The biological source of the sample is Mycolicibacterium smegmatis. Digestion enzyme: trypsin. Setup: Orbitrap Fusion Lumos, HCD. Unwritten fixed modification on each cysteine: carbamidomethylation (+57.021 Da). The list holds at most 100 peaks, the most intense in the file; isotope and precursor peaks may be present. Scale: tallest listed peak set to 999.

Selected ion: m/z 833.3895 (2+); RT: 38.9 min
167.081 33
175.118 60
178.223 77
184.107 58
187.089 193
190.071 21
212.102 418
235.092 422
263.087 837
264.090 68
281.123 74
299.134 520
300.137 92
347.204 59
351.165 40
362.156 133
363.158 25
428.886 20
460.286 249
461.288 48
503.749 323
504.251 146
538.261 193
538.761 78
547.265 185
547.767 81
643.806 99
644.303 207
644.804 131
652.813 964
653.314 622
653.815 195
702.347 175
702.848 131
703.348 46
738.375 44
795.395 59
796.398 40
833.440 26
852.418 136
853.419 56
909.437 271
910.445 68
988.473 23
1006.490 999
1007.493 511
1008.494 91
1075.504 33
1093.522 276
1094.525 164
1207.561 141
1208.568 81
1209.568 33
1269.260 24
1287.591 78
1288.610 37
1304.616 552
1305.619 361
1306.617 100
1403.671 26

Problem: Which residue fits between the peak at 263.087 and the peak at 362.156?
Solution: The peaks are 99.069 apart, matching valine (V) with residue mass 99.068.

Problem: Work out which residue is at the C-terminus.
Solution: Arginine, symbol R.

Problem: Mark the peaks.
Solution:
y1: 175.118
int(PN-CO): 184.107
int(PN): 212.102
a2: 235.092
b2: 263.087
b2 M+1: 264.090
int(PNS-H2O): 281.123
int(PNS): 299.134
int(PNS) M+1: 300.137
y3: 347.204
b3: 362.156
b3 M+1: 363.158
y4: 460.286
y4 M+1: 461.288
y10^2+: 503.749
y10^2+ M+1: 504.251
y11-H2O^2+: 538.261
y11-H2O^2+ M+1: 538.761
y11^2+: 547.265
y11^2+ M+1: 547.767
y13-H2O^2+: 643.806
y13-NH3^2+: 644.303
y13-NH3^2+ M+1: 644.804
y13^2+: 652.813
y13^2+ M+1: 653.314
y13^2+ M+2: 653.815
y14^2+: 702.347
y14^2+ M+1: 702.848
y14^2+ M+2: 703.348
y6: 738.375
y7: 795.395
y7 M+1: 796.398
y8: 852.418
y8 M+1: 853.419
y9: 909.437
y9 M+1: 910.445
y10-H2O: 988.473
y10: 1006.490
y10 M+1: 1007.493
y10 M+2: 1008.494
y11-H2O: 1075.504
y11: 1093.522
y11 M+1: 1094.525
y12: 1207.561
y12 M+1: 1208.568
y12 M+2: 1209.568
y13-NH3: 1287.591
y13: 1304.616
y13 M+1: 1305.619
y13 M+2: 1306.617

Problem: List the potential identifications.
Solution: {"MMVPNSPGGGYDLTAR": "almost certain, 99%"}

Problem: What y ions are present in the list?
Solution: y1, y3, y4, y6, y7, y8, y9, y10, y11, y12, y13 and y14.

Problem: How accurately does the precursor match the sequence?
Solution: The error is -0.4 ppm relative to the theoretical m/z of 833.3898.